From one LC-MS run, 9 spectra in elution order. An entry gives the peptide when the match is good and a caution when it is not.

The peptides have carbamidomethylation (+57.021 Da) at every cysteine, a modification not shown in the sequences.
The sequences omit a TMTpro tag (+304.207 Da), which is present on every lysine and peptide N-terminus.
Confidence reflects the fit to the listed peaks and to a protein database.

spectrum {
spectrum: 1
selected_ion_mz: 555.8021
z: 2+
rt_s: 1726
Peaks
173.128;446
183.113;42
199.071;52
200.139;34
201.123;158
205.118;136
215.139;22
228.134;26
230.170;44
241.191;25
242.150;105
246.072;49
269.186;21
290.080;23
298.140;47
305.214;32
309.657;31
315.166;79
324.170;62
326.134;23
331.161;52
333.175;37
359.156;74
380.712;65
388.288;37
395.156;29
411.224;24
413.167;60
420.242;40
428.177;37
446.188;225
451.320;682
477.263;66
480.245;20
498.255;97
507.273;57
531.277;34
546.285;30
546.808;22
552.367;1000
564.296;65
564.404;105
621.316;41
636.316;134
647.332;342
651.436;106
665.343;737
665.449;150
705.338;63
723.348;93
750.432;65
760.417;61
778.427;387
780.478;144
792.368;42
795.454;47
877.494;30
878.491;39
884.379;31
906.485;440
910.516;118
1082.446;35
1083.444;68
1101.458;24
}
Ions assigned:
205.118 y_2+
333.175 y_3+
477.263 b_2+
564.296 b_3+
665.343 b_4+
778.427 b_5+
906.485 b_6+
315.166 y_3-H2O+
546.285 b_3-H2O+
647.332 b_4-H2O+
760.417 b_5-H2O+
750.432 a_5+
878.491 a_6+
305.214 intact tag
Top candidate: GDSTLQVS
Assignment confidence: secure
Could also be: none
From protein: Protein LYRIC (Mtdh, Q80WJ7); Order not fixed by the main ion series: G1-D2, V7-S8

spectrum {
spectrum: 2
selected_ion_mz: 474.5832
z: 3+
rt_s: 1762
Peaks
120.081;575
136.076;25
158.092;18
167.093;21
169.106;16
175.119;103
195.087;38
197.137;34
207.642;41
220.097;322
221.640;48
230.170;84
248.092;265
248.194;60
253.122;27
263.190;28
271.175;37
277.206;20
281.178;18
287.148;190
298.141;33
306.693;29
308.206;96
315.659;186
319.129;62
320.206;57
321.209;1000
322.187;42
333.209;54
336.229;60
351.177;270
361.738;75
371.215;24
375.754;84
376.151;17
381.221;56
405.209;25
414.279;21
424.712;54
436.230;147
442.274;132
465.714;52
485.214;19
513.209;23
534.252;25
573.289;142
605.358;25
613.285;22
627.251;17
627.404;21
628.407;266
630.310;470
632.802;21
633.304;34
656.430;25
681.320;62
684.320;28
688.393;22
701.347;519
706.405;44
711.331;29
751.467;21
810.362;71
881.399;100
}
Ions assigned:
175.119 y_1+
405.209 y_3+
534.252 y_4+
681.320 y_5+
810.362 y_6+
881.399 y_7+
442.274 b_1+
221.640 b_1++
271.175 b_2++
306.693 b_3++
371.215 b_4++
158.092 y_1-NH3+
414.279 a_1+
120.081 imm. F
Top candidate: HVAEFETER
Assignment confidence: probable
Could also be: none
From protein: Receptor-type tyrosine-protein phosphatase zeta (Ptprz1, B9EKR1); Order not fixed by the main ion series: T7-E8

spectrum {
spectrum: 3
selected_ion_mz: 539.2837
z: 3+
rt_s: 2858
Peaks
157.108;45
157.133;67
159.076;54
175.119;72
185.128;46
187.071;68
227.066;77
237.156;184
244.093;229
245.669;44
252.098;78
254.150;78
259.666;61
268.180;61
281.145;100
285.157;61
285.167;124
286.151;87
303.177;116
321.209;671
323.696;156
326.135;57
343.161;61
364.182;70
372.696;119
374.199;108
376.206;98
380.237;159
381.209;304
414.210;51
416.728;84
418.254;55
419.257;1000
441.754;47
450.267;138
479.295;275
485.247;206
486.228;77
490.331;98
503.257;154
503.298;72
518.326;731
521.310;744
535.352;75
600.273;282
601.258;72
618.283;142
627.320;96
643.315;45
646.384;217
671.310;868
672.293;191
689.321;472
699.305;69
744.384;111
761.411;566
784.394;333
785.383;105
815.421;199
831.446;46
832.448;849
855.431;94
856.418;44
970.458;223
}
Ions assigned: none made
Top candidate: no peptide assigned

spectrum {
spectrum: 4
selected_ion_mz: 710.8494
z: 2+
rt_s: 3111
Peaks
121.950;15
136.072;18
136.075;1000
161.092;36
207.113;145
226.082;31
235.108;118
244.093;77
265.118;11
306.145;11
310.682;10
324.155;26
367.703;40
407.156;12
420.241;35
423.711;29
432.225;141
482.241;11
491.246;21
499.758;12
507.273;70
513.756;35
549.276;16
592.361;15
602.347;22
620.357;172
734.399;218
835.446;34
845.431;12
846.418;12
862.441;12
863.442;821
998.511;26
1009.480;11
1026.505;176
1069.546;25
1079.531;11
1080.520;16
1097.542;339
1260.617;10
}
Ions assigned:
161.092 y_2+
324.155 y_3+
420.241 b_1+
507.273 b_2+
620.357 b_3+
734.399 b_4+
863.442 b_5+
1026.505 b_6+
1097.542 b_7+
306.145 y_3-H2O+
602.347 b_3-H2O+
845.431 b_5-H2O+
846.418 b_5-NH3+
1009.480 b_6-NH3+
1079.531 b_7-H2O+
1080.520 b_7-NH3+
592.361 a_3+
835.446 a_5+
998.511 a_6+
1069.546 a_7+
207.113 internal-YA-CO
226.082 internal-NE-H2O
235.108 internal-YA
244.093 internal-NE
407.156 internal-NEY
136.075 imm. Y
Top candidate: DSLNEYAYAA
Assignment confidence: secure
Could also be: none
From protein: Insulin-degrading enzyme (Ide, Q9JHR7); Order not fixed by the main ion series: none

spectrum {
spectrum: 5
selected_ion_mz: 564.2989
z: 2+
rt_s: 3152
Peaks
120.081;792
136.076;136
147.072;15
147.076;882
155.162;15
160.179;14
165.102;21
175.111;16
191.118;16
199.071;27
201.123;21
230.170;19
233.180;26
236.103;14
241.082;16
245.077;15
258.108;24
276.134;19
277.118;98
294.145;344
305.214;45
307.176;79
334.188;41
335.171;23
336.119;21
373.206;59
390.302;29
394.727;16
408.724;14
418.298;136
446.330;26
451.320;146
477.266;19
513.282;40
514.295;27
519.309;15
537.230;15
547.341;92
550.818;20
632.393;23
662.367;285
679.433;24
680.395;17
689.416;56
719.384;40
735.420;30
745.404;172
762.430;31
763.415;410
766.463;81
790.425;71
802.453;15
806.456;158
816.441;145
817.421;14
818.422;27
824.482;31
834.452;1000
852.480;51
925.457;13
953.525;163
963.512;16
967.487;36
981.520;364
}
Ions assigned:
147.076 y_1+
294.145 y_2+
418.298 b_1+
547.341 b_2+
662.367 b_3+
763.415 b_4+
834.452 b_5+
981.520 b_6+
276.134 y_2-H2O+
277.118 y_2-NH3+
745.404 b_4-H2O+
816.441 b_5-H2O+
963.512 b_6-H2O+
390.302 a_1+
735.420 a_4+
806.456 a_5+
953.525 a_6+
245.077 internal-ED
120.081 imm. F
305.214 intact tag
Top candidate: LEDTAFQ
Assignment confidence: secure
Could also be: none
From protein: Leucine-rich PPR motif-containing protein, mitochondrial (Lrpprc, Q6PB66); Order not fixed by the main ion series: none

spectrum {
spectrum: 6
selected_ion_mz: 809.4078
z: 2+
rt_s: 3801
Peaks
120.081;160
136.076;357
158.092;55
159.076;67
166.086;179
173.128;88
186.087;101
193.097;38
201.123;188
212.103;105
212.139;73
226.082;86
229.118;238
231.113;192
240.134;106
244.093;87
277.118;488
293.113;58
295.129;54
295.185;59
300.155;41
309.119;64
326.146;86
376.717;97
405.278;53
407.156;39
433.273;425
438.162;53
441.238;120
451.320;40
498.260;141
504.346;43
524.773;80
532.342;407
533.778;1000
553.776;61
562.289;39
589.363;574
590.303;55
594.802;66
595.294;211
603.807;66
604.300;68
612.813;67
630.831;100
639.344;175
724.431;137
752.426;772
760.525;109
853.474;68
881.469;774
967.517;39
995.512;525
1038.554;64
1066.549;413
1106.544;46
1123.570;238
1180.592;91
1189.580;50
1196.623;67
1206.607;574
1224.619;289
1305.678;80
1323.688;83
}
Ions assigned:
166.086 y_1+
295.129 y_2+
433.273 b_1+
532.342 b_2+
589.363 b_3+
752.426 b_4+
881.469 b_5+
995.512 b_6+
1066.549 b_7+
1123.570 b_8+
1224.619 b_9+
1323.688 b_10+
277.118 y_2-H2O+
1106.544 b_8-NH3+
1206.607 b_9-H2O+
1305.678 b_10-H2O+
405.278 a_1+
504.346 a_2+
724.431 a_4+
853.474 a_5+
967.517 a_6+
1038.554 a_7+
1196.623 a_9+
158.092 internal-NA-CO
159.076 internal-GT
173.128 internal-TV-CO
186.087 internal-NA
201.123 internal-TV
226.082 internal-EN-H2O
229.118 internal-VE
244.093 internal-EN
293.113 internal-YE
407.156 internal-YEN
120.081 imm. F
136.076 imm. Y
Top candidate: QVGYENAGTVEF
Assignment confidence: secure
Could also be: none
Order not fixed by the main ion series: none

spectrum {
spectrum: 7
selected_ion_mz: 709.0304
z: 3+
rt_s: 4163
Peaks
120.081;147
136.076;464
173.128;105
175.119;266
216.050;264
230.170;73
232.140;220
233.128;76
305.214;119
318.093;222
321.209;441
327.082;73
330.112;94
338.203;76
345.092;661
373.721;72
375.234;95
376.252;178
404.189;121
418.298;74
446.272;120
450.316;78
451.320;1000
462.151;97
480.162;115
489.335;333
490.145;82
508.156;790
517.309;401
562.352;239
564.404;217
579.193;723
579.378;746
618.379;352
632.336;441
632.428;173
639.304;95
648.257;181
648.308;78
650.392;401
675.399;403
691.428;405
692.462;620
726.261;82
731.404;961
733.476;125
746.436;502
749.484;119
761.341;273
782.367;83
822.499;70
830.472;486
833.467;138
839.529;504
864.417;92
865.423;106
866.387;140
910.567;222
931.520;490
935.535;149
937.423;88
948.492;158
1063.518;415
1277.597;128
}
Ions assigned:
175.119 y_1+
375.234 y_3+
446.272 y_4+
517.309 y_5+
632.336 y_6+
731.404 y_7+
830.472 y_8+
931.520 y_9+
376.252 b_1+
489.335 b_2+
618.379 b_3+
675.399 b_4+
746.436 b_5+
833.467 b_6+
948.492 b_7+
1063.518 b_8+
1277.597 b_10-H2O+
318.093 internal-SDD
305.214 intact tag
Top candidate: AIEGASDDMTVVDAASLR
Assignment confidence: secure
Could also be: none
From protein: Mitochondrial fission factor (Mff, Q6PCP5); Order not fixed by the main ion series: S16-L17

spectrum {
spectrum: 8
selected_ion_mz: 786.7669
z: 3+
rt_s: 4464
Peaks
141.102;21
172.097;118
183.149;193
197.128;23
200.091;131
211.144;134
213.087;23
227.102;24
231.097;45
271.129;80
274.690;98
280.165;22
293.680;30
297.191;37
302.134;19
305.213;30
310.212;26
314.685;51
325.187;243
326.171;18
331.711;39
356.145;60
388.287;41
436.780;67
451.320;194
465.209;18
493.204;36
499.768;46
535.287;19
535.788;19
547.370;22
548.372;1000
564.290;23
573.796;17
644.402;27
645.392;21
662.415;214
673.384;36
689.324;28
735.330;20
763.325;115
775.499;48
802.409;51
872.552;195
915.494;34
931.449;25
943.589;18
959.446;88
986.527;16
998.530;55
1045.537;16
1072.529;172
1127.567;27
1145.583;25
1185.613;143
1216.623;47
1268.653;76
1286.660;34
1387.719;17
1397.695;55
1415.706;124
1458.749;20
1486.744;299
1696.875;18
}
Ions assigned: none made
Top candidate: no confident match

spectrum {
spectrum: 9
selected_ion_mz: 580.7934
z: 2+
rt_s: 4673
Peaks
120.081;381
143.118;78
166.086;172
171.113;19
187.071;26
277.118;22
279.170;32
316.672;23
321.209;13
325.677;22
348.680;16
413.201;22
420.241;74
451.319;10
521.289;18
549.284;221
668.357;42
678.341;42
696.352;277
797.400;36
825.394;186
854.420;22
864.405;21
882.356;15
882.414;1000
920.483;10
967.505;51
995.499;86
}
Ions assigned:
166.086 y_1+
279.170 y_2+
420.241 b_1+
549.284 b_2+
696.352 b_3+
825.394 b_4+
882.414 b_5+
995.499 b_6+
678.341 b_3-H2O+
864.405 b_5-H2O+
521.289 a_2+
668.357 a_3+
797.400 a_4+
854.420 a_5+
967.505 a_6+
143.118 internal-GL-CO
171.113 internal-GL
187.071 internal-EG
277.118 internal-EF
120.081 imm. F
Top candidate: DEFEGLF
Assignment confidence: secure
Could also be: none
Order not fixed by the main ion series: none

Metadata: Derived from Mus musculus. Sample details: extract: streptavidin-enriched biotinylated proteins; fraction: fraction 2. Protease used: trypsin. Fragmented by HCD.